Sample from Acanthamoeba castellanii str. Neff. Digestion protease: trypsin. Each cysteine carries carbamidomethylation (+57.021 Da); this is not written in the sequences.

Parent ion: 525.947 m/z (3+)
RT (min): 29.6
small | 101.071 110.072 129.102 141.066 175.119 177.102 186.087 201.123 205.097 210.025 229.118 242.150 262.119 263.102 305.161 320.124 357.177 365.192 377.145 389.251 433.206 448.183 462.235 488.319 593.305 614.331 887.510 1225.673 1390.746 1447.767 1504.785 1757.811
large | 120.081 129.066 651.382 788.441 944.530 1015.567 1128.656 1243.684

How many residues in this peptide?
The peptide has 15 residues.

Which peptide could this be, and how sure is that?
AGGFDLAGVHYVTLR, confident

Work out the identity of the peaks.
101.071,a2
110.072,immonium H
120.081,immonium F
129.066,b2
175.119,y1
177.102,internal GF-CO
186.087,b3
201.123,internal VT
205.097,internal GF
229.118,internal DL
242.150,internal LAG
262.119,internal GGF
263.102,internal FD
320.124,internal GFD
357.177,internal DLAG
365.192,internal AGVH
377.145,internal GGFD
389.251,y3
433.206,internal GFDL
448.183,b5
488.319,y4
651.382,y5
788.441,y6
887.510,y7
944.530,y8
1015.567,y9
1128.656,y10
1225.673,y11-H2O
1243.684,y11
1390.746,y12
1447.767,y13
1504.785,y14

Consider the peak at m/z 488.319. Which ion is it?
The signal at m/z 488.319 is annotated y4: the last 4 residues (VTLR), charge 1+.

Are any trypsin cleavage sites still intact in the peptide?
There are none.

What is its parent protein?
Profilin (ACA1_036400, L8HBM2), residues 58 to 72.